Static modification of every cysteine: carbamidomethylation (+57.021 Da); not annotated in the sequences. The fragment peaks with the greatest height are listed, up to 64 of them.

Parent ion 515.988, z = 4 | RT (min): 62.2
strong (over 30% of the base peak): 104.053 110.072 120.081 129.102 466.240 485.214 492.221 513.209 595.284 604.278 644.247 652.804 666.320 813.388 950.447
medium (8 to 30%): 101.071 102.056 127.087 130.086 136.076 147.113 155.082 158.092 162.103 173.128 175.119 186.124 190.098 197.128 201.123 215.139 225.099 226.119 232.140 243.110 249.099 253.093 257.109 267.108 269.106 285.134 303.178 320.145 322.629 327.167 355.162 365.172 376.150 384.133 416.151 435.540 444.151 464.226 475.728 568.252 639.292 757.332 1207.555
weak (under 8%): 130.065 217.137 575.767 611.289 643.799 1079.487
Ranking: {"PYDHMLPGAEHFAEYAGR": 0.99}
PTMs: none
Formula: C93H129N25O27S
Calculated mass: 2059.9210 Da
Bonds covered: 15 of 17
Organism: Homo sapiens
Measured neutral mass: 2059.923 Da
Stretches of unproven order: P1-D3
Fragment assignments: 102.056 = imm(E) | 104.053 = imm(M) | 110.072 = imm(H) | 120.081 = imm(F) | 127.087 = internal PG-CO | 136.076 = imm(Y) | 155.082 = internal PG | 158.092 = y1-NH3 | 175.119 = y1 | 225.099 = internal DH-CO | 226.119 = internal PGA | 232.140 = y2 | 243.110 = b2-H2O | 249.099 = internal EH-H2O | 253.093 = internal DH | 257.109 = b4²⁺ | 267.108 = internal EH | 269.106 = internal HM | 285.134 = internal HF | 303.178 = y3 | 322.629 = b5²⁺ | 355.162 = internal PGAE | 376.150 = b3 | 384.133 = internal DHM | 435.540 = y12³⁺ | 466.240 = y4 | 475.728 = y8²⁺ | 485.214 = a4 | 492.221 = internal PGAEH | 513.209 = b4 | 575.767 = y10²⁺ | 595.284 = y5 | 604.278 = y11²⁺ | 639.292 = internal PGAEHF | 643.799 = y12-H2O²⁺ | 644.247 = b5 | 652.804 = y12²⁺ | 666.320 = y6 | 757.332 = b6 | 813.388 = y7 | 950.447 = y8 | 1079.487 = y9 | 1207.555 = y11

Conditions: Source organism: Homo sapiens. Fragmented by HCD.